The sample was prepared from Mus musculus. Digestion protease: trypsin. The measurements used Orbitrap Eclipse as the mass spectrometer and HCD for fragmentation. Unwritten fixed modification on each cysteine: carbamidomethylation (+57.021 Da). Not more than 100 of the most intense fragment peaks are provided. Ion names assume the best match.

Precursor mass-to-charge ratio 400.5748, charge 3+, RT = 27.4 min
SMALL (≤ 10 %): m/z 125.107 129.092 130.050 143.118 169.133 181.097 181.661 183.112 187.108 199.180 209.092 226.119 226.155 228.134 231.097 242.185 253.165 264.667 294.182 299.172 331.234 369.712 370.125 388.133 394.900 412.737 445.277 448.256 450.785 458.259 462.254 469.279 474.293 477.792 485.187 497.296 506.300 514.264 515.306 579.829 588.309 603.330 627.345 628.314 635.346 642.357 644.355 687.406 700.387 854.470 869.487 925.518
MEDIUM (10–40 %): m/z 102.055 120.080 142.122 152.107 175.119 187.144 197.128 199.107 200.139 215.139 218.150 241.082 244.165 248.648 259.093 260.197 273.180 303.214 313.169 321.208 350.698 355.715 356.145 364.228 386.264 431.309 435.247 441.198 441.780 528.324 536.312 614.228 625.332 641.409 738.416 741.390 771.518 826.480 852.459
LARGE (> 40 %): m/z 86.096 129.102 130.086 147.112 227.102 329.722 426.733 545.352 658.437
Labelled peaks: 147.112 y1 +K | 218.150 y2 +A | 331.234 y3 +L | 445.277 y4 +N | 687.406 y6 +EI | 536.312 y9 2+ +LRD | 242.185 b2 +KL | 642.357 b5 +RDE | 869.487 b7 +IN | 435.247 b7 2+ | 129.102 y1-H2O | 130.086 y1-NH3 | 200.139 y2-H2O | 248.648 b4-NH3 2+ | 625.332 b5-NH3 | 313.169 b5-NH3 2+ | 738.416 b6-NH3 | 369.712 b6-NH3 2+ | 852.459 b7-NH3 | 426.733 b7-NH3 2+ | 394.900 precursor-NH3 3+ | 299.172 int NLA | 514.264 int LRDE | 86.096 immonium L/I | 102.055 immonium E
Suggested sequence: KLRDEINLAK
Confidence: 99%
Elemental formula: C52H94N16O16 | Monoisotopic mass: 1198.7034 Da | Precursor error: -0.7 ppm | Backbone bonds with an ion: 8 of 9 | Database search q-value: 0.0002 | Organism: Mus musculus | Measured neutral mass: 1198.703 Da | Order not fixed by the main ion series: R3-D4
Looks chimeric with: LTPEEEEILNKKR, 4+, precursor 400.47. Ions: 175.119 y1 | 215.139 b2 | 303.214 y2 | 431.309 y3 | 545.352 y4 | 658.437 y5 | 771.518 y6